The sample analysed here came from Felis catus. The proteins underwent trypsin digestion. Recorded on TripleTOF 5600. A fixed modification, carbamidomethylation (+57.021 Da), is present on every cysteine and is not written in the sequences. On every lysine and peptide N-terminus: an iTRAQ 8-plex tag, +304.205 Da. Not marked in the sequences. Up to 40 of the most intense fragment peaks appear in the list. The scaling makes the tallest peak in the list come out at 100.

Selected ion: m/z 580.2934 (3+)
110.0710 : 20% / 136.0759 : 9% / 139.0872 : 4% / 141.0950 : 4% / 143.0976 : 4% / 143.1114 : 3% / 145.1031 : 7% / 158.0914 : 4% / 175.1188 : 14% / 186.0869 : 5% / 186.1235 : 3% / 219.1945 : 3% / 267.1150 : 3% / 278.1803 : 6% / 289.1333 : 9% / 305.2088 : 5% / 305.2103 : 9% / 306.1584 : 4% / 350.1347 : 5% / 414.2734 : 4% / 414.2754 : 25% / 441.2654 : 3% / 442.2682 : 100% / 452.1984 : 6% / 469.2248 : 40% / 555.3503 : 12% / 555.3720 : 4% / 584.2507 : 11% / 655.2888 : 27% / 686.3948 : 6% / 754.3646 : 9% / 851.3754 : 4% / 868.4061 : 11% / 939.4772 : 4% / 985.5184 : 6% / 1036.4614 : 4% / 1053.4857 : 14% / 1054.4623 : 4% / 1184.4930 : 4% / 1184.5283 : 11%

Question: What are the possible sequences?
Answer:
  HIMGQNVADYMR (0.99)

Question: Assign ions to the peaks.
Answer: imm. H = 110.07 | imm. Y = 136.08 | y1-17 = 158.09 | y1 = 175.12 | internal-GQ = 186.09 | b2(2+) = 278.18 | y2-17 = 289.13 | tag ion = 305.21 | y2 = 306.16 | internal-ADY = 350.13 | a1 = 414.28 | b1 = 442.27 | y3-17 = 452.20 | y3 = 469.22 | b2 = 555.35 | y4 = 584.25 | y5 = 655.29 | b3 = 686.39 | y6 = 754.36 | y7-17 = 851.38 | y7 = 868.41 | b6 = 985.52 | y9-17 = 1036.46 | y9 = 1053.49 | y10 = 1184.53

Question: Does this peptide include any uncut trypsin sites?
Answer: Missed sites: 0.

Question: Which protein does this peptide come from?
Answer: Large ribosomal subunit protein uL18 (RPL5, A0ABI7XNL3), residues 272 to 283.